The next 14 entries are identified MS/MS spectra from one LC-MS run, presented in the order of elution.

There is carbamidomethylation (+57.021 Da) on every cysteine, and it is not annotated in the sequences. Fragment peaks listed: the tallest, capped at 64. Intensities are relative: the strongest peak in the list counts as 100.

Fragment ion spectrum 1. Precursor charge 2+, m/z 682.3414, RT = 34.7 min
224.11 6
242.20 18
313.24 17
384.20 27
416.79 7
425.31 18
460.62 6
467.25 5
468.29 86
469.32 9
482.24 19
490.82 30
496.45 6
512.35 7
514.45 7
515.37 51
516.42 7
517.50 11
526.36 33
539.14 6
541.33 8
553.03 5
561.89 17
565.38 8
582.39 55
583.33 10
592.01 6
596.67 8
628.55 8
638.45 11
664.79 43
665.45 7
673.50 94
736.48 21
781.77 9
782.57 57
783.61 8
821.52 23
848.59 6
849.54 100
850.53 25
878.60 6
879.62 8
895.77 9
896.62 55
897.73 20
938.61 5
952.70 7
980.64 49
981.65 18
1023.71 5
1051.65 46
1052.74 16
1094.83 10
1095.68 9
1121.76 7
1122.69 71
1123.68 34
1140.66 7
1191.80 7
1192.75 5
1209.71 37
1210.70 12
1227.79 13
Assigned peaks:
- y2+ +SK[+8.0142], 242.20
- y3+ +A, 313.24
- y5+ +MA, 515.37
- y6+ +I, 628.55
- y8+ +PG, 782.57
- y9+ +N, 896.62
- y11+ +ED, 1140.66
- b4+, 468.29
- b5+ +N, 582.39
- b7+ +PG, 736.48
- b8+ +I, 849.54
- b8++, 425.31
- b9+ +M, 980.64
- b9++, 490.82
- b10+ +A, 1051.65
- b10++, 526.36
- b11+ +A, 1122.69
- b12+ +S, 1209.71
- y9-H2O+, 878.60
- y9-NH3+, 879.62
- b5-NH3+, 565.38
- b12-H2O+, 1191.80
- a8+, 821.52
- a10+, 1023.71
- b11++ or y11-H2O++, 561.89
- p-H2O++, 673.50
- b4+ isotope, 469.32
- y5+ isotope, 516.42
- b5+ isotope, 583.33
- y8+ isotope, 783.61
- b8+ isotope, 850.53
- y9+ isotope, 897.73
- b9+ isotope, 981.65
- b10+ isotope, 1052.74
- b11+ isotope, 1123.68
- b12+ isotope, 1210.70
Best candidate: GR[+10.0083]EDNPGIMAASK[+8.0142] (0.99)
Precursor mass error: +0.1 ppm
Matched intensity: 80%
Protein match: Probable malate:quinone oxidoreductase 2 (mqo2, P65424)
Organism: Staphylococcus aureus
Order not shown by the fragments: G1-R2, E3-D4, P6-G7

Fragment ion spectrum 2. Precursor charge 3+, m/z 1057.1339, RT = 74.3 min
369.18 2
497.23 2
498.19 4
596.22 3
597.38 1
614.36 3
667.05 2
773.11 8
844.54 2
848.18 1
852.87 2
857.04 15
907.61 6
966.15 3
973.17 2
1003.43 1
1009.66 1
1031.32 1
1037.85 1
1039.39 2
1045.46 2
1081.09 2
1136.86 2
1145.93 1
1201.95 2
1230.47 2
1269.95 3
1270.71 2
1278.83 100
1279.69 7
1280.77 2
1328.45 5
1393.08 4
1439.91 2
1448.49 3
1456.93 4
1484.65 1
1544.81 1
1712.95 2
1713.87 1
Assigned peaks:
- y13++, 773.11
- y15+ +PA, 1712.95
- y15++, 857.04
- y16++ +T, 907.61
- y19++ +SEM, 1081.09
- y22++ +GLQ, 1230.47
- y23++ +P, 1278.83
- y25++ +EV, 1393.08
- y26++ +Q, 1456.93
- b5+, 614.36
- b4-NH3+, 498.19
- b5-H2O+, 596.22
- b5-H2O+ isotope, 597.38
- y15+ isotope, 1713.87
Best candidate: QEQEVPGLQSEMTPAPDCGETSYQGHQR[+10.0083] (0.90)
Precursor mass error: +1.5 ppm
Matched intensity: 74%
Protein match: Oxidoreductase, short chain dehydrogenase/reductase family protein (NWMN_2229, A0A0H3KEP6)
Organism: Staphylococcus aureus
Order not shown by the fragments: Q1-E2, E4-V5, G7-Q9, S10-M12, P14-A15, P16-R28

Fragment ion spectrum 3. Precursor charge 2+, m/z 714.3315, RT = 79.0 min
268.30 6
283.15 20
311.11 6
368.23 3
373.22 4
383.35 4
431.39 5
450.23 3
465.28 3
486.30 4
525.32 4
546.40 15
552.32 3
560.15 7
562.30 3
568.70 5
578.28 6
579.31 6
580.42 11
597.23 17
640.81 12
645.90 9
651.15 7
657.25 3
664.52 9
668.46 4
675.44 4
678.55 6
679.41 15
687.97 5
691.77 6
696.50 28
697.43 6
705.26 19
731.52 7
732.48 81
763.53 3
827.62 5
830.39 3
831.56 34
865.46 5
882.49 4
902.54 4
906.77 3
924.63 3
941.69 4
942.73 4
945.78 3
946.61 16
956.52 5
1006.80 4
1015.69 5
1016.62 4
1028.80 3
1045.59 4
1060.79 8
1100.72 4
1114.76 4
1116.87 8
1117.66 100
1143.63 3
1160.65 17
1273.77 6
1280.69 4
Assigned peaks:
- y2+ +IK[+8.0142], 268.30
- y3+ +D, 383.35
- y4+ +Y, 546.40
- y5+ +E, 675.44
- y6+ +G, 732.48
- y7+ +V, 831.56
- y8+ +D, 946.61
- y9+ +N, 1060.79
- y10+ +G, 1117.66
- y11+ +Y, 1280.69
- y11++, 640.81
- b2+ +FY, 311.11
- b3+ +G, 368.23
- b5+ +ND, 597.23
- b6+ +V, 696.50
- b8+ +GE, 882.49
- b9+ +Y, 1045.59
- b10+ +D, 1160.65
- b11+ +I, 1273.77
- b4-NH3+, 465.28
- b5-H2O+, 579.31
- b5-NH3+, 580.42
- b6-H2O+, 678.55
- b6-NH3+, 679.41
- b8-NH3+, 865.46
- b10-NH3+, 1143.63
- a2+, 283.15
- a6+, 668.46
- p-H2O++, 705.26
- b6+ isotope, 697.43
Best candidate: FYGNDVGEYDIK[+8.0142] (0.99)
Precursor mass error: -0.8 ppm
Matched intensity: 75%
Protein match: Uncharacterized protein (NWMN_1271, A0A0H3KGA2)
Organism: Staphylococcus aureus
Order not shown by the fragments: none

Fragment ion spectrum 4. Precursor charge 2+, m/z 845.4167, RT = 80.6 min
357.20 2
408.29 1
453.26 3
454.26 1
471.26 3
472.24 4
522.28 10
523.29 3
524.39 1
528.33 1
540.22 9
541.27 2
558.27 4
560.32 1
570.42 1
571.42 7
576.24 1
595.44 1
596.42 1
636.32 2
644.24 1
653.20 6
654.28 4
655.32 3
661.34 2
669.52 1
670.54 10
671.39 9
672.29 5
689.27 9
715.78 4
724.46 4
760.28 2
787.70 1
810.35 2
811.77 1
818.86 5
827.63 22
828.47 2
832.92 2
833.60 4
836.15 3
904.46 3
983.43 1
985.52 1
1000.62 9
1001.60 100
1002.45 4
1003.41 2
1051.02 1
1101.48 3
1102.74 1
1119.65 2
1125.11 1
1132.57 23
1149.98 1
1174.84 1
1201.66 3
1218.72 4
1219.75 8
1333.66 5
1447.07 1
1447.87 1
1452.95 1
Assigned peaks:
- y4+, 472.24
- y5+ +V, 571.42
- y6+ +V, 670.54
- y7+ +Y, 833.60
- y8+ +A, 904.46
- y9+ +P, 1001.60
- y10+ +M, 1132.57
- y11+ +S, 1219.75
- y13++ +NN, 724.46
- b4+, 471.26
- b5+ +S, 558.27
- b6+ +M, 689.27
- b11+, 1218.72
- b4-H2O+, 453.26
- b5-H2O+, 540.22
- b10-H2O+, 1101.48
Best candidate: EINNSMPAYVVDTTK[+8.0142] (0.99)
Precursor mass error: +1.0 ppm
Matched intensity: 58%
Protein match: Capsular polysaccharide biosynthesis protein CapO (capO, A0A0H3K6C8)
Organism: Staphylococcus aureus
Order not shown by the fragments: E1-I2, D12-K15

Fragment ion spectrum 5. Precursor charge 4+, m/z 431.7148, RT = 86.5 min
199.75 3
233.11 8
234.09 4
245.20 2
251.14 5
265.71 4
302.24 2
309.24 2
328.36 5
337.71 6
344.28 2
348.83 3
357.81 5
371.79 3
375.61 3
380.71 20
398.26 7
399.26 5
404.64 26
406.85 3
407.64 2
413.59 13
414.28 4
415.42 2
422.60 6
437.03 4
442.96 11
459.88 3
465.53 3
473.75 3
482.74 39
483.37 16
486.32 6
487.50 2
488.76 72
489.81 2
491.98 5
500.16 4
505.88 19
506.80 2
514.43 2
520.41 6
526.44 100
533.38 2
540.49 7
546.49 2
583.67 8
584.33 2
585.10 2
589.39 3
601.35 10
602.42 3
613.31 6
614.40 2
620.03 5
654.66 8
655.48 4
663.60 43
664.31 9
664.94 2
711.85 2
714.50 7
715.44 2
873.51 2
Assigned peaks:
- y4+, 486.32
- y5+ +D, 601.35
- y6+ +L, 714.50
- y8++ +LH, 482.74
- y9++ +D, 540.49
- y11++ +CS, 664.31
- y12+++ +H, 488.76
- y13+++ +I, 526.44
- b3+ +FIH, 398.26
- b6++ +CSD, 380.71
- b8++ +LH, 505.88
- b10+++ +LD, 413.59
- a2+, 233.11
- y11+++ or b11+++, 442.96
- y4+ isotope, 487.50
- y5+ isotope, 602.42
- y6+ isotope, 715.44
Best candidate: FIHCSDLHLDSPFK[+8.0142] (0.99)
Precursor mass error: +1.3 ppm
Matched intensity: 59%
Protein match: Uncharacterized protein (NWMN_1736, A0A0H3K974)
Organism: Staphylococcus aureus
Order not shown by the fragments: C4-S5, L7-H8, S11-K14

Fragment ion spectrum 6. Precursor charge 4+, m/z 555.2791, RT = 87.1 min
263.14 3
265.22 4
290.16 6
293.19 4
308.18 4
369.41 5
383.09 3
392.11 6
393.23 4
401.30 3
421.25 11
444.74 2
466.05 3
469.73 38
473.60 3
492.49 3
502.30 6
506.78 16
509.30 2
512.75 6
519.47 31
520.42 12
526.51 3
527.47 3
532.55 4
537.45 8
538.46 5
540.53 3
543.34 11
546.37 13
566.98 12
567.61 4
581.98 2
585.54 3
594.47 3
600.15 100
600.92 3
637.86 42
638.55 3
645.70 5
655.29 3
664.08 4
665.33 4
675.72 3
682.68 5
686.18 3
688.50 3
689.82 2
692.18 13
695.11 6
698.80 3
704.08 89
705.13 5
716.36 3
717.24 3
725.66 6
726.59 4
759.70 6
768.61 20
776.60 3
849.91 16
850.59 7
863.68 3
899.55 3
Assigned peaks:
- y11++, 704.08
- y11+++, 469.73
- y12++ +E, 768.61
- y13++ +Y, 849.91
- y13+++, 566.98
- y14+++ +V, 600.15
- y16+++ +YI, 692.18
- b3+ +GSY, 308.18
- b4+ +I, 421.25
- y12-H2O+++, 506.78
- y15+++ or b11-H2O++, 637.86
Best candidate: GSYIVYEPFVHPETDK[+8.0142]YR[+10.0083] (0.99)
Precursor mass error: +0.5 ppm
Matched intensity: 58%
Protein match: Propeptide, PepSY amd peptidase M4 (NWMN_1639, A0A0H3K8T7)
Organism: Staphylococcus aureus
Order not shown by the fragments: G1-S2, P8-R18

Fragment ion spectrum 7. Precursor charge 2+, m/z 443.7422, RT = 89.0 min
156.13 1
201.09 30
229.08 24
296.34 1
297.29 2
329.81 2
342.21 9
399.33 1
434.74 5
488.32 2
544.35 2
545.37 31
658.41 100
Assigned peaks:
- y4+, 488.32
- y5+ +G, 545.37
- y6+ +L, 658.41
- b2+ +DI, 229.08
- b3+ +L, 342.21
- b4+ +G, 399.33
- a2+, 201.09
- p-H2O++, 434.74
Best candidate: DILGGFEK[+8.0142] (0.85)
Precursor mass error: +1.3 ppm
Matched intensity: 96%
Order not shown by the fragments: D1-I2, G5-K8

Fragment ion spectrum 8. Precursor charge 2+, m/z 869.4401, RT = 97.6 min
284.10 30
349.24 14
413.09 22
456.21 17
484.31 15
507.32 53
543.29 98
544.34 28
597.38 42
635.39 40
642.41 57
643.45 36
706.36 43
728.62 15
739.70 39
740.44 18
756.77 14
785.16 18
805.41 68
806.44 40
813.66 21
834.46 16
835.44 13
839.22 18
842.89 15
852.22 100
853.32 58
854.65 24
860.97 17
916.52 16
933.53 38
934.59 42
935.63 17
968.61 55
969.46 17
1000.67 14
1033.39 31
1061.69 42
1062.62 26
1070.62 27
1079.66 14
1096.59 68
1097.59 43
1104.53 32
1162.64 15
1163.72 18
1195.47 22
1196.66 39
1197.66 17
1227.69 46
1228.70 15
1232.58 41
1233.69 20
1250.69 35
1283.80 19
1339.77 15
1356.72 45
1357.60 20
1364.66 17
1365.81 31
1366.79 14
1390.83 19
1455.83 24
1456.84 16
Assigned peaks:
- y2+ +VR[+10.0083], 284.10
- y4+ +GD, 456.21
- y5+ +S, 543.29
- y6+ +V, 642.41
- y7+ +Y, 805.41
- y8+ +Q, 933.53
- y9+ +Q, 1061.69
- y10+ +T, 1162.64
- y12+ +DS, 1364.66
- y13++ +I, 739.70
- b9+, 1096.59
- b12+ +VSG, 1339.77
- b8-NH3+ or y8-NH3+, 916.52
- y5+ isotope, 544.34
- y7+ isotope, 806.44
- y9+ isotope, 1062.62
- b9+ isotope, 1097.59
Best candidate: LFIDSTQQYVSGDVR[+10.0083] (0.99)
Precursor mass error: +2.7 ppm
Matched intensity: 34%
Protein match: Argininosuccinate synthase (argG, A6QFH2)
Organism: Staphylococcus aureus
Order not shown by the fragments: L1-F2, D4-S5, V14-R15

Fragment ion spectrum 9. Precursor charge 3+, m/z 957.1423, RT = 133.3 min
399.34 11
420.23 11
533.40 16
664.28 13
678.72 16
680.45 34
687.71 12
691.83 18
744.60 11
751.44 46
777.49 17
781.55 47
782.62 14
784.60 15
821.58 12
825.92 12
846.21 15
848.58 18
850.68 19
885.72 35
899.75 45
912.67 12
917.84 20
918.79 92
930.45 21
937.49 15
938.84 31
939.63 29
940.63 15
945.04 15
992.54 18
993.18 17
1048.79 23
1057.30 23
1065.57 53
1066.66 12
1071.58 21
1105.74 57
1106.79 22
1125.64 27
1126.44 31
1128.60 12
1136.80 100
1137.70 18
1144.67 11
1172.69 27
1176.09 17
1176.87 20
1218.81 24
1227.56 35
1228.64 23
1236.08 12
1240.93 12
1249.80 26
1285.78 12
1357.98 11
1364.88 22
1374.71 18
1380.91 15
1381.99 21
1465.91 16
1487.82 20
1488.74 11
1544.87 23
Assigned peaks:
- y10+, 1105.74
- y11+ +I, 1218.81
- y12+ +Y, 1381.99
- y14++ +FI, 821.58
- y18++, 992.54
- y19++ +E, 1057.30
- y20++ +H, 1125.64
- y22++ +ET, 1240.93
- y25+++ +GSE, 918.79
- b10+, 1071.58
- b11+ +G, 1128.60
- b12+ +V, 1227.56
- b13+ +F, 1374.71
- b14+ +I, 1487.82
- b14++, 744.60
- b15++ +Y, 825.92
- y12-NH3+, 1364.88
- b21-H2O++, 1144.67
- y16++ or y24+++, 899.75
- y9+ or b19++, 1048.79
- y10+ isotope, 1106.79
- b12+ isotope, 1228.64
- b14+ isotope, 1488.74
Best candidate: DGSEETHEADGVFIYIGM[+15.9949]KPLTAPFK at M+1 (0.85)
Matched intensity: 38%
Protein match: Thioredoxin reductase (trxB, P66010)
Organism: Staphylococcus aureus
Order not shown by the fragments: G2-E4, E5-T6, A9-D10, G17-K26

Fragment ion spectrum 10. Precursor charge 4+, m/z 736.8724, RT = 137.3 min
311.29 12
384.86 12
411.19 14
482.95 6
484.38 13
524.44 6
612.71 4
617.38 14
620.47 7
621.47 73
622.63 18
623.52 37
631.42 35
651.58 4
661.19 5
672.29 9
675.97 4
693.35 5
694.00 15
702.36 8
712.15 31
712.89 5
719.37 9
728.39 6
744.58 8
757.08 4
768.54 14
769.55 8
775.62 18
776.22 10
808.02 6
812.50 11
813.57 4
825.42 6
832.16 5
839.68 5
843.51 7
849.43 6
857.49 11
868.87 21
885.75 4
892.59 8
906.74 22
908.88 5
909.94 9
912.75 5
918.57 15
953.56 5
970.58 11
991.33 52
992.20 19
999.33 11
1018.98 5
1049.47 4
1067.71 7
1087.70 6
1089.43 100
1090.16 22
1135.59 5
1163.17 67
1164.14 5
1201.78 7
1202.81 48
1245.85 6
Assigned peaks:
- y3+ +PER[+10.0083], 411.19
- y4+ +I, 524.44
- y5+ +P, 621.47
- y5++, 311.29
- y6+ +F, 768.54
- y6++, 384.86
- y8++ +PV, 482.95
- y17+++, 712.15
- b7+, 812.50
- b15++, 909.94
- b16++ +Y, 991.33
- b18++ +PV, 1089.43
- b13-H2O++ or b19+++, 775.62
- y5+ isotope, 622.63
- y6+ isotope, 769.55
- b7+ isotope, 813.57
Best candidate: GIEHDFIPGYYQFHIYPVFPIPER[+10.0083] (0.85)
Precursor mass error: -0.6 ppm
Matched intensity: 41%
Protein match: Uncharacterized protein (NWMN_2434, A0A0H3KAH3)
Organism: Staphylococcus aureus
Order not shown by the fragments: G1-I7, P8-I15, P17-V18, P22-R24

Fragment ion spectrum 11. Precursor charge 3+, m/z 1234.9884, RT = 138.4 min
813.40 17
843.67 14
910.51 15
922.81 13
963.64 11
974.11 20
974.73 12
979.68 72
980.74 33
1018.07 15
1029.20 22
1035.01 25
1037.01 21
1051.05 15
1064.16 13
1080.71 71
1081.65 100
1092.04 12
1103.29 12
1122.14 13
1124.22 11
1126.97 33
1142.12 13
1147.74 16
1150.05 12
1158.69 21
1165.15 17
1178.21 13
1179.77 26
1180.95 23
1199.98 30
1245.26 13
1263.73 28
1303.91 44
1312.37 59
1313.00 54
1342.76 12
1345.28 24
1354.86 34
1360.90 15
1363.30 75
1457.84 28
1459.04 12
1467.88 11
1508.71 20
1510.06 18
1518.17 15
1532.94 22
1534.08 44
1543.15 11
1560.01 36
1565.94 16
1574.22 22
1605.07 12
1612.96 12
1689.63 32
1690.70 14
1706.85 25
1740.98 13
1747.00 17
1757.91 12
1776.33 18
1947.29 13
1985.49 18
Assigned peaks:
- y9+, 979.68
- y10+ +T, 1080.71
- y11+ +V, 1179.77
- y12+ +Y, 1342.76
- y13+ +D, 1457.84
- y16+ +QAT, 1757.91
- y31++, 1689.63
- y31+++, 1126.97
- b12+, 1360.90
- b14+ +TA, 1532.94
- b24++, 1312.37
- b27++ +TPI, 1467.88
- b29++ +VL, 1574.22
- y16-NH3+, 1740.98
- b20-H2O++, 1064.16
- y9+ isotope, 980.74
- y11+ isotope, 1180.95
- y13+ isotope, 1459.04
Best candidate: IVLPEGEDER[+10.0083]VLTAATQLQATDYVTPIVLGDETK[+8.0142] (0.90)
Precursor mass error: +1.7 ppm
Matched intensity: 33%
Protein match: Phosphate acetyltransferase (pta, P65862)
Organism: Staphylococcus aureus
Order not shown by the fragments: I1-L3, P4-L12, T13-A14, A15-L18, Q19-T21, P26-I27, V28-L29, G30-K34

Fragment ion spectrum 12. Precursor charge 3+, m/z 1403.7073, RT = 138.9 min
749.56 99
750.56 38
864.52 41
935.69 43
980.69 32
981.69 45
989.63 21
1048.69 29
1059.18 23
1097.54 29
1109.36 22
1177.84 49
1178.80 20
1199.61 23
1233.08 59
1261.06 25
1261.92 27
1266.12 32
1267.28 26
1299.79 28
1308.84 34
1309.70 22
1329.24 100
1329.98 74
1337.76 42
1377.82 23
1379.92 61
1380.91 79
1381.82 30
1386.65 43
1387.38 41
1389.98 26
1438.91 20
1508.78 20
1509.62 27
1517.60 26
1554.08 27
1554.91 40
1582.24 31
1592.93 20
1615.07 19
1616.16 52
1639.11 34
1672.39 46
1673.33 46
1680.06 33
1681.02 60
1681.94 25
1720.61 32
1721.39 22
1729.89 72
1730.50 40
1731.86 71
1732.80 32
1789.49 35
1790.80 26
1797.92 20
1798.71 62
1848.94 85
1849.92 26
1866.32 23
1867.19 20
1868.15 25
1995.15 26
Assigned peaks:
- y5+, 749.56
- y6+ +D, 864.52
- y7+ +A, 935.69
- y8+ +I, 1048.69
- y9+ +E, 1177.84
- y10+ +M, 1308.84
- y11+ +A, 1379.92
- y13+ +NV, 1592.93
- y14+ +S, 1680.06
- y15+ +W, 1866.32
- y21++, 1261.06
- y23++ +DK[+8.0142], 1386.65
- b9+, 980.69
- b13+, 1438.91
- b14+ +D, 1554.08
- b19++, 1059.18
- b22++ +VQW, 1266.12
- b33+++, 1261.92
- y5+ isotope, 750.56
- y15+ isotope, 1867.19
Best candidate: VTNSITHNISQNEDK[+8.0142]ISQVVQWSNVAMEIADK[+8.0142]WQNR[+10.0083] (0.90)
Precursor mass error: +1.9 ppm
Matched intensity: 30%
Protein match: UPF0478 protein SAV1739 (SAV1739, Q99TC5)
Organism: Staphylococcus aureus
Order not shown by the fragments: V1-I9, S10-E13, I16-V19, V20-Q21, N24-V25, K32-W33, Q34-R36

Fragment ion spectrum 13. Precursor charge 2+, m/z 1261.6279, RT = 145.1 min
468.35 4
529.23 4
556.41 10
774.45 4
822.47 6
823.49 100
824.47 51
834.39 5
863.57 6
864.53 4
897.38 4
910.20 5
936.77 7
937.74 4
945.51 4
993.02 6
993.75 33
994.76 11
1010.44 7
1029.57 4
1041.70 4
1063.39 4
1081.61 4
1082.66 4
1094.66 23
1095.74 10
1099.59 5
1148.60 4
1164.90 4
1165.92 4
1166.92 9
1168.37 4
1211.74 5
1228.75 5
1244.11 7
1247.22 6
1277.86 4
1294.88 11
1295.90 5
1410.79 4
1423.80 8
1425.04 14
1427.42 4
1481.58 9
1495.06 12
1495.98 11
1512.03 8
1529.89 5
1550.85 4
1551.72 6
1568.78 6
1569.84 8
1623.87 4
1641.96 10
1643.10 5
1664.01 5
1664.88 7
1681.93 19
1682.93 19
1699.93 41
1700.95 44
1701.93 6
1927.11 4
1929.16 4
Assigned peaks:
- y7+, 823.49
- y8+ +I, 936.77
- y9+ +G, 993.75
- y10+ +T, 1094.66
- y12+ +EA, 1294.88
- y13+ +E, 1423.80
- y14+ +A, 1495.06
- y15+ +F, 1641.96
- b10+, 1099.59
- b11+ +E, 1228.75
- b14+ +EAT, 1529.89
- b16+ +GI, 1699.93
- y12-NH3+, 1277.86
- y15-H2O+, 1623.87
- y18-H2O+, 1927.11
- b8-H2O+, 863.57
- b10-H2O+, 1081.61
- b13-H2O+, 1410.79
- b15-H2O+, 1568.78
- b15-NH3+, 1569.84
- b16-H2O+, 1681.93
- y7+ isotope, 824.47
- b8-H2O+ isotope, 864.53
- y8+ isotope, 937.74
- y9+ isotope, 994.76
- y10+ isotope, 1095.74
- y12+ isotope, 1295.90
- y14+ isotope, 1495.98
- y15+ isotope, 1643.10
- b16-H2O+ isotope, 1682.93
- b16+ isotope, 1700.95
Best candidate: SLETFTMAFAEEATGIPESELIK[+8.0142] (0.90)
Precursor mass error: +0.9 ppm
Matched intensity: 72%
Protein match: Putative formate dehydrogenase SAV2309 (SAV2309, Q931G2)
Organism: Staphylococcus aureus
Order not shown by the fragments: S1-A8, E12-A13, P17-K23

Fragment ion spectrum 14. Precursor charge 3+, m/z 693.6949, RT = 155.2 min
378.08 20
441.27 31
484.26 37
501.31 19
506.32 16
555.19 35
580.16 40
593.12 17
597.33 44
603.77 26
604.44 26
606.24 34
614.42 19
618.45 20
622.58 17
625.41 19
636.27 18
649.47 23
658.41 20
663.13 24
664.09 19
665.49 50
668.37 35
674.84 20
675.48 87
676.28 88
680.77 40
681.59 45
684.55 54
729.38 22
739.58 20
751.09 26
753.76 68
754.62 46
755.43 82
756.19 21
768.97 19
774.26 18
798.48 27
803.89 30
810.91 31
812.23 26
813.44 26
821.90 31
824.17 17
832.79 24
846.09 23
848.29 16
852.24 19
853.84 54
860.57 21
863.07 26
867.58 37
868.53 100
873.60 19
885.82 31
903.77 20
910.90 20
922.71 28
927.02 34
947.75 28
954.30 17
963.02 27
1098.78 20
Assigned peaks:
- y4+, 484.26
- y5+ +A, 555.19
- y6+ +I, 668.37
- y7+ +S, 755.43
- y8+ +I, 868.53
- y13++, 729.38
- y14++ +Y, 810.91
- b10++, 606.24
- b11++ +I, 663.13
- b14++ +SIA, 798.48
- b15++ +E, 863.07
- b17++ +EA, 963.02
- b10-H2O++, 597.33
Best candidate: ETLDYFIDTLISIAEEAK[+8.0142] (0.99)
Precursor mass error: +3.7 ppm
Matched intensity: 26%
Protein match: Probable glycine dehydrogenase (decarboxylating) subunit 2 (gcvPB, A6QH79)
Organism: Staphylococcus aureus
Order not shown by the fragments: E1-D4, F6-L10, E16-A17

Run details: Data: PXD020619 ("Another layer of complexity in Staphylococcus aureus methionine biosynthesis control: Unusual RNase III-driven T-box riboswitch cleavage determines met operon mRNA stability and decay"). Sample species: Staphylococcus aureus subsp. aureus str. Newman. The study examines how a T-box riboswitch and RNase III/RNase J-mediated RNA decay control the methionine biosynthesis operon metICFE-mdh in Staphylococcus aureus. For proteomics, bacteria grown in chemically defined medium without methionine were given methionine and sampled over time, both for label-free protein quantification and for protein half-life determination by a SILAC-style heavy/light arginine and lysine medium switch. The digesting enzyme was trypsin. Fragmentation mode: CID. Fragment tolerance: 0.5 m/z.